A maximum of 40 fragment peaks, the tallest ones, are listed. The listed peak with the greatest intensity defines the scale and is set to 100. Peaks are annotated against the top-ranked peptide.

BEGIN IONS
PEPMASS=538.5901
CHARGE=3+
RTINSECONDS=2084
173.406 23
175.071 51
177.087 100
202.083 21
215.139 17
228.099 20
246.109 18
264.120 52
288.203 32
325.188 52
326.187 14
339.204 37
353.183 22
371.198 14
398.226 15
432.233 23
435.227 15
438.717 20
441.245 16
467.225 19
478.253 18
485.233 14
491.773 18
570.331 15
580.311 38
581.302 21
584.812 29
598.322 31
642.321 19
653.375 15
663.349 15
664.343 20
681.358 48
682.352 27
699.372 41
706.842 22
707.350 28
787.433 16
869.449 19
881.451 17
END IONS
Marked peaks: 202.083 b(2), 288.203 y(2), 435.227 y(7)++, 491.773 y(8)++, 584.812 y(9)++, 642.321 y(10)++, 653.375 y(5), 706.842 y(11)++, 869.449 y(7)
Interpretation: SNEDWIESHLDLR
Confidence: 0.99
Modifications: none; Monoisotopic mass: 1612.7481 Da; Intensity explained: 18%; Backbone bonds with an ion: 7 of 12; Source protein: Putative oxidoreductasec (FEAC_04140, A0A0D8FWK3); Protein's organism: Ferrimicrobium acidiphilum; Observed mass: 1612.748 Da

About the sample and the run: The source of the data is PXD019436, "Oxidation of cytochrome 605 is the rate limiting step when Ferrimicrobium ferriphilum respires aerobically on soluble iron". The sample analysed here came from Ferrimicrobium acidiphilum DSM 19497. The sample: strain: DSM 19497; material: cells. The digesting enzyme was trypsin. Instrument and fragmentation method: Orbitrap Fusion, HCD.